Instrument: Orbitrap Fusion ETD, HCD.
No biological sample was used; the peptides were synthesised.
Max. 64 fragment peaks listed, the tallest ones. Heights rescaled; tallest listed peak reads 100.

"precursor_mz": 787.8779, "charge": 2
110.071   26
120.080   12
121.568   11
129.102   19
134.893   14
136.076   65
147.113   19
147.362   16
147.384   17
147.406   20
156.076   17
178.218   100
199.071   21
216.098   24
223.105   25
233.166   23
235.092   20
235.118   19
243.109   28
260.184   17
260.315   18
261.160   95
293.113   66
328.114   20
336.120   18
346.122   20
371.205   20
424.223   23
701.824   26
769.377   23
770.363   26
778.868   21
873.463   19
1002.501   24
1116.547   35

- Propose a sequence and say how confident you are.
  1. EDTINEFQNLKSH (99%)

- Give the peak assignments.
  110.07 [immonium H]; 120.08 [immonium F]; 156.08 [y1]; 243.11 [y2]; 328.11 [b3-H2O]; 346.12 [b3]; 371.21 [y3]; 701.82 [b12-NH3++]; 778.87 [p-H2O++]; 873.46 [y7]; 1002.50 [y8]; 1116.55 [y9]

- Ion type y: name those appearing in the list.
  y1, y2, y3, y7, y8 and y9.

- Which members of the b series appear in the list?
  b3.

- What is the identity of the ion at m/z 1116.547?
  The ion observed at m/z 1116.547 is y9. It represents the last 9 residues (NEFQNLKSH), charge 1+.